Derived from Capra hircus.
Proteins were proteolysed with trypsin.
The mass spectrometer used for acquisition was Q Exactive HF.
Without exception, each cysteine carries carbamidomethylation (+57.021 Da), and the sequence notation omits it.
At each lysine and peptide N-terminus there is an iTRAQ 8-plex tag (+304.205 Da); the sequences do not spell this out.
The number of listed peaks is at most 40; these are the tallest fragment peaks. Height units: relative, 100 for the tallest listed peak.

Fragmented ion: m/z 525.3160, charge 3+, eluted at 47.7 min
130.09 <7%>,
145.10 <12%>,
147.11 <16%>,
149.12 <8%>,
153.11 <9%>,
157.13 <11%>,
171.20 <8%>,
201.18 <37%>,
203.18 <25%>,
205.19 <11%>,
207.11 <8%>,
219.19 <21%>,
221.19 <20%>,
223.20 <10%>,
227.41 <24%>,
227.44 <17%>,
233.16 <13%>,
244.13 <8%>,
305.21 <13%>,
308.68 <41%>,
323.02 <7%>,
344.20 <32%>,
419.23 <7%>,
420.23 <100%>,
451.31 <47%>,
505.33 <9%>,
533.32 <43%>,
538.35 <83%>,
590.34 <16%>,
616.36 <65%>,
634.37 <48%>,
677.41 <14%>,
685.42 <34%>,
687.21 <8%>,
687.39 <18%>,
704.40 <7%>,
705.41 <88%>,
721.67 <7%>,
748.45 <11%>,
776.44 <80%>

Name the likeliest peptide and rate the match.
1) DITAALFSK: 99%

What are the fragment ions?
  244.13 internal TAA
  305.21 cleaved tag
  420.23 b1
  451.31 y1
  505.33 a2
  533.32 b2
  538.35 y2
  616.36 b3-18
  634.37 b3
  677.41 a4
  685.42 y3
  687.39 b4-18
  705.41 b4
  776.44 b5

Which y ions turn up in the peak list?
y1, y2 and y3.

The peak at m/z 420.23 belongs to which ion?
The identity of the m/z 420.23 peak is b1: the first residue (D), charge 1+.

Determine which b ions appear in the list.
b1, b2, b3, b4 and b5.